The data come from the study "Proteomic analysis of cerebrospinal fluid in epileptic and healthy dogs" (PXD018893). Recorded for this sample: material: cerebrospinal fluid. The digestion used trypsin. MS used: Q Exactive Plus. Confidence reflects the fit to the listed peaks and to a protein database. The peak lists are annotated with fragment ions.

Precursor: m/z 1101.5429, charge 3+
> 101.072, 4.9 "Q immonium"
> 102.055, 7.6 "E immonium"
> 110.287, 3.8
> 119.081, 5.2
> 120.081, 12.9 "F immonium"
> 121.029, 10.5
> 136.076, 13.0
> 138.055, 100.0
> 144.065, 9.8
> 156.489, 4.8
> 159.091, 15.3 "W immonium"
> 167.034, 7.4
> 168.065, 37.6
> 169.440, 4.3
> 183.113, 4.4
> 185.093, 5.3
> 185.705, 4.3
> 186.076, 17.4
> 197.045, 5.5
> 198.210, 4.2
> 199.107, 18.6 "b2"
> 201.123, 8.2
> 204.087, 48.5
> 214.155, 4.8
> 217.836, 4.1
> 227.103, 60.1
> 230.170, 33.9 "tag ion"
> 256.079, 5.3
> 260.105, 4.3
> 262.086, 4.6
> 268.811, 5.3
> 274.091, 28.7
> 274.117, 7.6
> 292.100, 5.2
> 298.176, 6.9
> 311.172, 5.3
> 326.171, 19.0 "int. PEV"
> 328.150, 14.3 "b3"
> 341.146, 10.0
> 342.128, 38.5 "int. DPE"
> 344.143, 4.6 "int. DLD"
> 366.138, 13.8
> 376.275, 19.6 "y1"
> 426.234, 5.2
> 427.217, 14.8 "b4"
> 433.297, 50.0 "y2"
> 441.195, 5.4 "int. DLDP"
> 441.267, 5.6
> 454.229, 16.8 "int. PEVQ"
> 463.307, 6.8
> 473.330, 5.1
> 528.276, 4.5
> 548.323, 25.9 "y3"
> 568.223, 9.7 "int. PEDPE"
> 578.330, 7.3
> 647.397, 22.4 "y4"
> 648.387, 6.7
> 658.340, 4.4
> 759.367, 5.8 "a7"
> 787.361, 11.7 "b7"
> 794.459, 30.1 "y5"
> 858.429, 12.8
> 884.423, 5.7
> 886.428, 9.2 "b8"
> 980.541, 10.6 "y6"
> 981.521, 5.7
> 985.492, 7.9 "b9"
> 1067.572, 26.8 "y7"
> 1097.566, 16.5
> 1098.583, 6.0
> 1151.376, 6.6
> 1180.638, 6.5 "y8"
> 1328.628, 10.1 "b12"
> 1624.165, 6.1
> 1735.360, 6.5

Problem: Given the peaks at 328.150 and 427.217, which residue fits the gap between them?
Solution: Here the gap is 99.067, a match for valine (V) with its residue mass of 99.068.

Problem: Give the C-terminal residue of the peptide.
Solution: K = lysine.

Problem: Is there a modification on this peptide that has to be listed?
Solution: Yes. What should be reported: carbamidomethylation on C6 and a TMT 6/10/11-plex tag on K27.

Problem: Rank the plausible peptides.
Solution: TPEVTC[+57.0215]VVVDLDPEDPEVQISWFVDGK[+229.1629] (prob. 0.90)

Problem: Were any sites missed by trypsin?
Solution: None were missed.

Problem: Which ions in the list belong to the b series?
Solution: b2, b3, b4, b7, b8, b9 and b12.

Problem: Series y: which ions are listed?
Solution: y1, y2, y3, y4, y5, y6, y7 and y8.

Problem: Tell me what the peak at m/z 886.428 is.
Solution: The m/z 886.428 peak is b8, meaning the first 8 residues (TPEVTCVV), charge 1+.